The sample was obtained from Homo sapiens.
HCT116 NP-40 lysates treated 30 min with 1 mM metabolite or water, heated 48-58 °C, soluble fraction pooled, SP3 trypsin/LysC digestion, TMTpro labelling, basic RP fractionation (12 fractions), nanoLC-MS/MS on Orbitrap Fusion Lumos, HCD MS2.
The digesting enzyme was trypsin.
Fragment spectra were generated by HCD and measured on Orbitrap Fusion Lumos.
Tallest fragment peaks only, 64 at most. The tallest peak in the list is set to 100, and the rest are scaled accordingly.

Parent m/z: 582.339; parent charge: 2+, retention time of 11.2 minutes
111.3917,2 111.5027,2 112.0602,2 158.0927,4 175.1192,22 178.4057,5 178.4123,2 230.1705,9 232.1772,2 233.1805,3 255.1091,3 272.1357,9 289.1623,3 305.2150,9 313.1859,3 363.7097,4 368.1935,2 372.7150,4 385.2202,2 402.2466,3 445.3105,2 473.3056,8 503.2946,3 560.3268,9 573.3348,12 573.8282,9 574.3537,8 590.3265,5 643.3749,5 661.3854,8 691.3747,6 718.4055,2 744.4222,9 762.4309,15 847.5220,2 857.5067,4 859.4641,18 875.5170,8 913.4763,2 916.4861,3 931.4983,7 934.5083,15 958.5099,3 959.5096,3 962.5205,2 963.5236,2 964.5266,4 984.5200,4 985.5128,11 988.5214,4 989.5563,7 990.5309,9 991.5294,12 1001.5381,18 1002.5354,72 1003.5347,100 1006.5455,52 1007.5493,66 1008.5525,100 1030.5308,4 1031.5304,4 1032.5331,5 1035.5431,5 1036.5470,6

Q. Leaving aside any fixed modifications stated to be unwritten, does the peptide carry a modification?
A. Yes, it is modified: a TMTpro tag on the N-terminus.

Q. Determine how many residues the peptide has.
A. 8 residues.

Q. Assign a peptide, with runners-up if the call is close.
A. [TMTpro]-PATSTLNR
Estimated probability: 99%

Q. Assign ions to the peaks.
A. 158.0927 y1-NH3, 175.1192 y1, 272.1357 y2-NH3, 289.1623 y2, 305.2150 intact tag, 385.2202 y3-NH3, 402.2466 y3, 445.3105 a2, 473.3056 b2, 503.2946 y4, 573.3348 parent-H2O²⁺, 573.8282 parent-NH3²⁺, 574.3537 b3, 590.3265 y5, 643.3749 b4-H2O, 661.3854 b4, 691.3747 y6, 744.4222 b5-H2O, 762.4309 b5, 847.5220 a6, 857.5067 b6-H2O, 875.5170 b6, 989.5563 b7

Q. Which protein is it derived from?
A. Eukaryotic translation initiation factor 4 gamma 1 (EIF4G1, Q04637), residues 1115 to 1122.

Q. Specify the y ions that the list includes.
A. y1, y2, y3, y4, y5 and y6.

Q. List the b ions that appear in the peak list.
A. b2, b3, b4, b5, b6 and b7.

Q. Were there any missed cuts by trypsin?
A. Count: 0.